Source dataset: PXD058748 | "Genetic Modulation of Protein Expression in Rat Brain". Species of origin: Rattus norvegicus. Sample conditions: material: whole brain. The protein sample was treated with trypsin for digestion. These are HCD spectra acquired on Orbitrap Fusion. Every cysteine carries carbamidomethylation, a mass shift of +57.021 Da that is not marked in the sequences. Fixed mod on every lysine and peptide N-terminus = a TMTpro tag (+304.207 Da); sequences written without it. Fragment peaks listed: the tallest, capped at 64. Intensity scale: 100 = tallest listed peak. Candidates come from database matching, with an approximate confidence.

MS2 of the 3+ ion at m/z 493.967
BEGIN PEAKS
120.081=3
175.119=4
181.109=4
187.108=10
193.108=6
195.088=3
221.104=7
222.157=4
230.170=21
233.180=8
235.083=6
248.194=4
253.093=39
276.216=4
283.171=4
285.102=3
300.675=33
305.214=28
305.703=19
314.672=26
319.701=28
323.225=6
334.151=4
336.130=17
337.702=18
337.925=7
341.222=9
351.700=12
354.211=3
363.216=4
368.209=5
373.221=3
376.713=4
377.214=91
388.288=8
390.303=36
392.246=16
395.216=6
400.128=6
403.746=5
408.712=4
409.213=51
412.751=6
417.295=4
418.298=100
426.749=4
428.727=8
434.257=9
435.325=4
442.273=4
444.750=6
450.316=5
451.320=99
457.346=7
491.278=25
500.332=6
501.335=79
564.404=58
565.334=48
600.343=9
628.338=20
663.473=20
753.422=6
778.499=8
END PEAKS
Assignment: IM[Oxidation]HDVIK - very high, 99%
Modifications: oxidation on M2
Intensity explained: 49%
Backbone bonds with an ion: 6 of 6
Order not fixed by the main ion series: none
Interpreted peaks: 305.21: tag ion, 351.70: b3++, 390.30: a1, 400.13: int. M[Oxidation]HD, 409.21: b4++, 418.30: b1, 451.32: y1, 501.34: b2-CH4SO, 564.40: y2, 565.33: b2, 663.47: y3, 753.42: b4-CH4SO, 778.50: y4